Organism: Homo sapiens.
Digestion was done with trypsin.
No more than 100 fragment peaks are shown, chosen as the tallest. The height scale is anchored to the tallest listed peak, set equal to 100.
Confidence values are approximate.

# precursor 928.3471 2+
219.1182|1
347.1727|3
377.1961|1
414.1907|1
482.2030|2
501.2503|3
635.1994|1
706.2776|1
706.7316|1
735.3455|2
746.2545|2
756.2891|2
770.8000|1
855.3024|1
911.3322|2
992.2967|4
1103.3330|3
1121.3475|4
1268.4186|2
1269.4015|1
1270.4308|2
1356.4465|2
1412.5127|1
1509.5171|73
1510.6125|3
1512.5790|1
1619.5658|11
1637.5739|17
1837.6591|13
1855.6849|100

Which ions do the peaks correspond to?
{"347.1727": "b3", "377.1961": "y3", "501.2503": "b5", "706.7316": "y10^2", "735.3455": "b7", "746.2545": "y11-18^2", "992.2967": "y6", "1103.3330": "y7-18", "1121.3475": "y7", "1268.4186": "y8", "1509.5171": "y11", "1619.5658": "y12-18", "1637.5739": "y12", "1855.6849": "p"}

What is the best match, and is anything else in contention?
FAQPGSFEY[+79.9663]EY[+79.9663]AMR 99%

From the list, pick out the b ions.
b3, b5 and b7.

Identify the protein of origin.
Non-POU domain-containing octamer-binding protein (NONO, Q15233), residues 257 to 270.

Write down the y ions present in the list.
y3, y6, y7, y8, y10, y11 and y12.

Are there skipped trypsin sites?
Missed cleavages: none.